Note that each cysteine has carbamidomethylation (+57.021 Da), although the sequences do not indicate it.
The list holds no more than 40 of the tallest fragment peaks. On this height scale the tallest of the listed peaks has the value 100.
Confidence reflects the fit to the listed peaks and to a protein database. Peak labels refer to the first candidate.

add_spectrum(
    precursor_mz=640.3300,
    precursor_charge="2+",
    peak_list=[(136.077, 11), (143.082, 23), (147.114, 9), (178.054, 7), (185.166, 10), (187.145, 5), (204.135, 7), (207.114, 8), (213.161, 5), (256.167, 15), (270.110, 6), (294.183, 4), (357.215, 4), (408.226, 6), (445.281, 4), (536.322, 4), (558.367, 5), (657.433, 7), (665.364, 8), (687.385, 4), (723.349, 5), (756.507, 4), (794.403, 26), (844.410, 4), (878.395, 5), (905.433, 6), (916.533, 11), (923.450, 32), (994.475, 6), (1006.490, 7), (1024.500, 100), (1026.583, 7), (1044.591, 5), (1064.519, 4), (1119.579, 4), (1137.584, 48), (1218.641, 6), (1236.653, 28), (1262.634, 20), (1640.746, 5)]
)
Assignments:
mz,ion
147.11,y1 +K
294.18,y2 +F
408.23,y3 +N
536.32,y4 +K
665.36,y5 +E
794.40,y6 +E
923.45,y7 +E
1024.50,y8 +T
1137.58,y9 +I
143.08,b1 +(+43.01)-V
256.17,b2 +I
357.22,b3 +T
905.43,y7-H2O
1006.49,y8-H2O
1119.58,y9-H2O
Likeliest peptide: (+43.01)-VITEEEKNFK
Confidence: fair, 80%

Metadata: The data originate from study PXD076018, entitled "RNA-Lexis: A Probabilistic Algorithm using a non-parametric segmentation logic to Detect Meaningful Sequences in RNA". Organism: Homo sapiens. Digestion enzyme: trypsin. The measurements were made on Orbitrap Exploris 480. Note that fragments of known charge are reported as if singly charged.